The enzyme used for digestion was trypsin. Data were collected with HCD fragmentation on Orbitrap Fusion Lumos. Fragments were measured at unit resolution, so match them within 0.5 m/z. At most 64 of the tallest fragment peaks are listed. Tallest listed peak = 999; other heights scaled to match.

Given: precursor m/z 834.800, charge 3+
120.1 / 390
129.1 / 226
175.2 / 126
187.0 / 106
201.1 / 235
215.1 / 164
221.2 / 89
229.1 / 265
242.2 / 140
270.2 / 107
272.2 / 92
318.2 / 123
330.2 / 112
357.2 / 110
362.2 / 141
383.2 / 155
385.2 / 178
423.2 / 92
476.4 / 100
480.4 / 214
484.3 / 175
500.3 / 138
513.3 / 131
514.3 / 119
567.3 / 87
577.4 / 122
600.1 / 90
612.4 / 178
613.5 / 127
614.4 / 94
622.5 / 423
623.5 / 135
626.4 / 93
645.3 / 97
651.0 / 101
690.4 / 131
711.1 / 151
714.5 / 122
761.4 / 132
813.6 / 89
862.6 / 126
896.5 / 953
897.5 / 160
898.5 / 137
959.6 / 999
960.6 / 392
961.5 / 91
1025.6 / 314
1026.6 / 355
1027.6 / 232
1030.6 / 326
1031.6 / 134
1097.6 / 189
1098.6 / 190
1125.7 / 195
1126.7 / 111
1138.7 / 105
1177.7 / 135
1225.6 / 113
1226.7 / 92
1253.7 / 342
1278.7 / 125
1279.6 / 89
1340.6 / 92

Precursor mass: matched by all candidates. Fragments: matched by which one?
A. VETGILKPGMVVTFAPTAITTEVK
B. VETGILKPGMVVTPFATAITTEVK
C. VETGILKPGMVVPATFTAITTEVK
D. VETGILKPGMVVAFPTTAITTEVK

A (VETGILKPGMVVTFAPTAITTEVK).

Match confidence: high, 99%
Peak labels:
959.6 → y9
960.6 → y9 13C
120.1 → imm(F)
1026.6 → b10
1030.6 → y10
229.1 → b2
201.1 → a2
1027.6 → b10 13C
129.1 → y1-18
480.4 → y9^2
1125.7 → b11
1097.6 → a11
500.3 → b5
1177.7 → y11
1031.6 → y10 13C
761.4 → y7
690.4 → y6
862.6 → y8 or b17-18^2
1278.7 → y12
577.4 → y5
330.2 → b3
1126.7 → b11 13C
357.2 → y3-18
476.4 → y4
1279.6 → y12 13C